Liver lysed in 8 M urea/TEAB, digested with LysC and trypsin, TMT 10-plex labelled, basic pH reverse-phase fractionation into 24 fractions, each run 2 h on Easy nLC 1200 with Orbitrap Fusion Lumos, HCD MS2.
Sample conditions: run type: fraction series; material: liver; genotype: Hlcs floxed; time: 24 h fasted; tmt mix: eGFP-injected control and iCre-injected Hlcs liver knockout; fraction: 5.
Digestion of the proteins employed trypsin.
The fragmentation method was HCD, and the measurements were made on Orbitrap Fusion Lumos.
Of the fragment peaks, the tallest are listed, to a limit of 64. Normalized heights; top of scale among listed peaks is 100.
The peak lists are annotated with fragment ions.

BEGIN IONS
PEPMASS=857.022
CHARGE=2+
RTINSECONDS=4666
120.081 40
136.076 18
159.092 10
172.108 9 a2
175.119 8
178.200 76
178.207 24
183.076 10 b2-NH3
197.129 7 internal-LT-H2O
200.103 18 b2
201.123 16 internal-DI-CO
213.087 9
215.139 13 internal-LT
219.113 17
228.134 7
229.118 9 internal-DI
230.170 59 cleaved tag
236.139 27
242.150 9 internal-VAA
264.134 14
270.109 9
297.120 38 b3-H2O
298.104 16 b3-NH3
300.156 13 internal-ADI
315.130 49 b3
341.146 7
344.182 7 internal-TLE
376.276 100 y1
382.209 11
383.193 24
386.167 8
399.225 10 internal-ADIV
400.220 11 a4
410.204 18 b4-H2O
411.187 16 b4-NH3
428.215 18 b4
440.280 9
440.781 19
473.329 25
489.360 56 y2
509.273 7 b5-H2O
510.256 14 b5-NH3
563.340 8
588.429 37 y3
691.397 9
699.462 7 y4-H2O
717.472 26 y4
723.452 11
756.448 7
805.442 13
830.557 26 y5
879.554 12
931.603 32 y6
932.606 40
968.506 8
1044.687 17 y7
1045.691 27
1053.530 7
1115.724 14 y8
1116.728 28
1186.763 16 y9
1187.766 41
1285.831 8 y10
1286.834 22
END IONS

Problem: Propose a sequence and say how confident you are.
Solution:
- QADIVAALTLEVLK(tmt) (99%)

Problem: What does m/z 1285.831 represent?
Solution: m/z 1285.831 represents y10, namely the last 10 residues (VAALTLEVLK), charge 1+.

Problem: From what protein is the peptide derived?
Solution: Histidine ammonia-lyase (Hal, P35492), residues 329 to 342.

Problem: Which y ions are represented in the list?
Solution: y1, y2, y3, y4, y5, y6, y7, y8, y9 and y10.